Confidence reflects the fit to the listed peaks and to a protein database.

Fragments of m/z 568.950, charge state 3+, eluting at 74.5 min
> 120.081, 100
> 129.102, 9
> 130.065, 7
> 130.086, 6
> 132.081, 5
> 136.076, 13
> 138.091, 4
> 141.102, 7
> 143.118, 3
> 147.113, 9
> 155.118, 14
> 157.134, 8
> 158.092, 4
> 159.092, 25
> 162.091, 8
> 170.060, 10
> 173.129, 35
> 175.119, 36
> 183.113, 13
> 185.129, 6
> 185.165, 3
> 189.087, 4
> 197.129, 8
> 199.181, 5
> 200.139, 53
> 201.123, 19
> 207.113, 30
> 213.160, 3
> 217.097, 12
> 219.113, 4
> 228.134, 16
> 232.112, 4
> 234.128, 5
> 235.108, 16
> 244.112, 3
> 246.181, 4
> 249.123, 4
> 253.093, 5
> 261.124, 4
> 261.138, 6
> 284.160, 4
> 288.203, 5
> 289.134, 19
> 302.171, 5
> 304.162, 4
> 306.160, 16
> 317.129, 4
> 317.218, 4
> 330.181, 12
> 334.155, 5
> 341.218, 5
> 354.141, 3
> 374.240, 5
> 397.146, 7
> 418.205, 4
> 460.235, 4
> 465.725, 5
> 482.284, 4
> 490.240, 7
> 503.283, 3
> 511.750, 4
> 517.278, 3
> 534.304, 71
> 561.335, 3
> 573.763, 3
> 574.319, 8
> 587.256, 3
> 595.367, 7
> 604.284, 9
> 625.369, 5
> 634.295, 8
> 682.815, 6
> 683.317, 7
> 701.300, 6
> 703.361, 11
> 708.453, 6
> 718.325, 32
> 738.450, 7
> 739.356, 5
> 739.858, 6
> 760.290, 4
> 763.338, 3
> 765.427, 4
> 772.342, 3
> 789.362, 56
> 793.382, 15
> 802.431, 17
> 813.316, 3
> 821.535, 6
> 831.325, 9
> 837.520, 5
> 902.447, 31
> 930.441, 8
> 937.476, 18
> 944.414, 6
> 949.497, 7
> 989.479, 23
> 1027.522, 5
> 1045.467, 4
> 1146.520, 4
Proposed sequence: NLIAFTDHGSDPYVR
Confidence: near certain, 99%
Chemical formula: C76H113N21O24; Theoretical neutral mass: 1703.8267 Da; Matched intensity: 34%; Bond coverage: 8 of 14; From protein: Extended synaptotagmin-2 (LOC127353164, A0A8C4ILL3); Position in protein: 831-845
Annotation: y1 = 175.119; y4 = 534.304; y7 = 793.382; y8 = 930.441; y8 2+ = 465.725; y9 = 1045.467; y10 = 1146.520; y10 2+ = 573.763; y12 2+ = 682.815; y13 2+ = 739.356; b2 = 228.134; b3 = 341.218; y1-NH3 = 158.092; y4-NH3 = 517.278; a2 = 200.139; int(TDH) = 354.141; int(DHGS) = 397.146; immonium F = 120.081; immonium Y = 136.076; y12 2+ isotope = 683.317; y13 2+ isotope = 739.858
Probably co-isolated: FSLANNWER [z=2] - b2 = 235.108; y2 = 304.162; y3 = 490.240; y4 = 604.284; y5 = 718.325; y6 = 789.362; y7 = 902.447; y8 = 989.479

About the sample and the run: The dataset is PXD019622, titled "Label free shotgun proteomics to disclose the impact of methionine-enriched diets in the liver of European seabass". The sample analysed here came from Dicentrarchus labrax. European seabass juveniles were fed plant-based diets with four dietary methionine levels (0.77%, 1%, 1.36% and 1.66% w/w; 1% is the reference diet) for 85 days in triplicate tanks. Liver proteomes of three fish per tank (nine per diet) were compared by label-free shotgun proteomics to assess the hepatic response to methionine supplementation. The sample: material: liver; time: 85 days of feeding. Proteolysis was carried out with trypsin. The peptides were measured on Q Exactive.